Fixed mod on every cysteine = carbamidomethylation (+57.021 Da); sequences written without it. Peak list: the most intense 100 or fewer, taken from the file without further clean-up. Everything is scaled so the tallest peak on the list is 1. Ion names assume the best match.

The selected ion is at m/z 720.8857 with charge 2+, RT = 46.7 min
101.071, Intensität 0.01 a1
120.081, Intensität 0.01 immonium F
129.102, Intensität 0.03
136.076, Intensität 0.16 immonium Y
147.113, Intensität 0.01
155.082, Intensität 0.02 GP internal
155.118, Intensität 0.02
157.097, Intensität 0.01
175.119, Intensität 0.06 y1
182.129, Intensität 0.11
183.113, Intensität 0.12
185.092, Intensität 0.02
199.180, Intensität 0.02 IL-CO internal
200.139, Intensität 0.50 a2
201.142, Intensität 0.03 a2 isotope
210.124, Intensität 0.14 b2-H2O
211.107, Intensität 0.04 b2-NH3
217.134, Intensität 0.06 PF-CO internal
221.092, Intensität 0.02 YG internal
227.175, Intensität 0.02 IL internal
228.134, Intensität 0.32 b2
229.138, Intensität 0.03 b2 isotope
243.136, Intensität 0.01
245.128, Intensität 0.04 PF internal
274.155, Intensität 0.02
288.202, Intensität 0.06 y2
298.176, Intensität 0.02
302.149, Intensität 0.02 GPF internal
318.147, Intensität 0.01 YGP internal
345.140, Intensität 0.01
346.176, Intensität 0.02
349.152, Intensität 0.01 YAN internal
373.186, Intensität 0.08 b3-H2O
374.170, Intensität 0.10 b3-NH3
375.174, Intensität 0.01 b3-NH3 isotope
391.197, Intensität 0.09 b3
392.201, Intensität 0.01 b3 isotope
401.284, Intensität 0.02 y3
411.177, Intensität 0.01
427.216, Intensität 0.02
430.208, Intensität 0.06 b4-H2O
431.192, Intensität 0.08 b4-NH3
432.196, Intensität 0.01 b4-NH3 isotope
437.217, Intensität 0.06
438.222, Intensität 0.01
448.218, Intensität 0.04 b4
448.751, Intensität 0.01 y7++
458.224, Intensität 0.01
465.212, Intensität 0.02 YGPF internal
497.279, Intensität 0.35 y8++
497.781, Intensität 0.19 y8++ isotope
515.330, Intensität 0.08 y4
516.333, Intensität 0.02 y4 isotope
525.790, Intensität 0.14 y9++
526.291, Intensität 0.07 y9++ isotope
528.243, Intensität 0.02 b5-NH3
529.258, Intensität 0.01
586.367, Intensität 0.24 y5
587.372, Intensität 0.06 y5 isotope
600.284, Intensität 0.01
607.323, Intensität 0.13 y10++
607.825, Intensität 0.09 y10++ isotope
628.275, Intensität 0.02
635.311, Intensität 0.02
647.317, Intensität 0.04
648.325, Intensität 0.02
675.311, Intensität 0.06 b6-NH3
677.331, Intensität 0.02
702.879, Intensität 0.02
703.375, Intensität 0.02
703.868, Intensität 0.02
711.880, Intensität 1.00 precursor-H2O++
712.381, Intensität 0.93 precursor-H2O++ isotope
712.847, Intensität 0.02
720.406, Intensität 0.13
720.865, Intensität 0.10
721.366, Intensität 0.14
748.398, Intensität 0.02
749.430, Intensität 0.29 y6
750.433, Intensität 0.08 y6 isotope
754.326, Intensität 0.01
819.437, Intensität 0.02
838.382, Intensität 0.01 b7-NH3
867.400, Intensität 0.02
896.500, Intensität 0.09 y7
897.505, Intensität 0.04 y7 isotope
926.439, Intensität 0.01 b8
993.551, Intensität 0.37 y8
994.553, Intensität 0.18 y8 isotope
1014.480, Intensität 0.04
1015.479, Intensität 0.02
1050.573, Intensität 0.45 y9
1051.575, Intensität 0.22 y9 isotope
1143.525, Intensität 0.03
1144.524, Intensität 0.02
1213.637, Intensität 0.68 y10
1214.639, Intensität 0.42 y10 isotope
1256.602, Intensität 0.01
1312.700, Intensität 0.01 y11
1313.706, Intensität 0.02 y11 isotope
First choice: QVYGPFYANILR - 0.99
Chemical formula: C69H101N17O17 | Calculated monoisotopic mass: 1439.7561 Da | Mass error: +0.5 ppm | Explained intensity: 87% | Bond coverage: 11 of 11 | Residues the ladder does not order: none

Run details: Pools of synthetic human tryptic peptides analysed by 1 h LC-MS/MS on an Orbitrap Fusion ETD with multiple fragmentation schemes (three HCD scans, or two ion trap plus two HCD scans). Recorded for this sample: run type: standard. These are HCD spectra. Origin: chemical peptide synthesis.